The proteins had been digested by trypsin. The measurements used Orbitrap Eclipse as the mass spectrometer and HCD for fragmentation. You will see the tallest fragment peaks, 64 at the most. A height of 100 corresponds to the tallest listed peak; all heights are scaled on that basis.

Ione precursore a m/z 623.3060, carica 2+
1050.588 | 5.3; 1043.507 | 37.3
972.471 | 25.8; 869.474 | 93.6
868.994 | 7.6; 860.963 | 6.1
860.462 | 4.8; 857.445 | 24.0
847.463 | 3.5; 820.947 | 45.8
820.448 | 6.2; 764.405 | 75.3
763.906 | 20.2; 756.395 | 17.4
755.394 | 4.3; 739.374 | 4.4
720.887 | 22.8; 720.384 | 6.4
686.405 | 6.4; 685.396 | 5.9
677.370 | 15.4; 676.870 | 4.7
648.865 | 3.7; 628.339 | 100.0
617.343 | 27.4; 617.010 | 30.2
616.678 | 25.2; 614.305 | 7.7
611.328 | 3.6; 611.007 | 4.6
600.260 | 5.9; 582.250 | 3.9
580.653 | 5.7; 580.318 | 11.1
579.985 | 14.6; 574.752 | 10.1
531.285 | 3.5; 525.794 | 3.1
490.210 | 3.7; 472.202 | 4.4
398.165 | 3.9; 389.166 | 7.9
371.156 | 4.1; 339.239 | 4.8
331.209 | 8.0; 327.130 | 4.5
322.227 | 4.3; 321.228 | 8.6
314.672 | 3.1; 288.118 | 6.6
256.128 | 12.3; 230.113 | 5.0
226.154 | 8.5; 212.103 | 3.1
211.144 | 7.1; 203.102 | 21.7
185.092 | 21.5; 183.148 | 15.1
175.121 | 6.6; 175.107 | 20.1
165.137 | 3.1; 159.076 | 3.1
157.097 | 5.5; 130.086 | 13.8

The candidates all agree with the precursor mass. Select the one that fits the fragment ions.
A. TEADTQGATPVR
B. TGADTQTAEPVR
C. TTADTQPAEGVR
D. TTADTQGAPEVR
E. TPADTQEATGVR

TTADTQPAEGVR, option C.

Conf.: very strong, 99%
Labelled peaks:
a2+ 175.107
y1+ 175.121
b2-H2O+ 185.092
b2+ 203.102
b3-H2O+ 256.128
TAD internal 288.118
y6++ 314.672
y3+ 331.209
b4-H2O+ 371.156
b4+ 389.166
b5-H2O+ 472.202
b5+ 490.210
y5+ 531.285
b6-H2O+ 600.260
precursor-H2O++ 614.305
y6+ 628.339
y7-NH3+ 739.374
y7+ 756.395
y8+ 857.445
y9+ 972.471
y10+ 1043.507